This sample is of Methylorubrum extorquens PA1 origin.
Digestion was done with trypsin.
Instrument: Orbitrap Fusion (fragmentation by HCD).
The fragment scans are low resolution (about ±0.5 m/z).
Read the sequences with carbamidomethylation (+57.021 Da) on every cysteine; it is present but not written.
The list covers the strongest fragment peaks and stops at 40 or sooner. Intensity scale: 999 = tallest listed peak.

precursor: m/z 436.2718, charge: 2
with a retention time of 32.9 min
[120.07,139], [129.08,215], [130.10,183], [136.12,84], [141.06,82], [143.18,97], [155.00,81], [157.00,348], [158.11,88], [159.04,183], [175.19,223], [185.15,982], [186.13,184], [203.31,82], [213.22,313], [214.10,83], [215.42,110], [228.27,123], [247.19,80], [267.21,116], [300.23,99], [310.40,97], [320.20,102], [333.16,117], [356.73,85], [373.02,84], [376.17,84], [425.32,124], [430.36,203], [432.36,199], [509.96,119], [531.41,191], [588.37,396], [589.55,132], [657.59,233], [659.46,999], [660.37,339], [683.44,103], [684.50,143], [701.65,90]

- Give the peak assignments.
  175.19 [y(1)], 333.16 [y(3)], 432.36 [y(4)], 531.41 [y(5)], 588.37 [y(6)], 659.46 [y(7)], 213.22 [b(2)], 185.15 [a(2)], 589.55 [y(6) isotope], 660.37 [y(7) isotope]

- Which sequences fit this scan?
  - VIAGVVTGR, 99%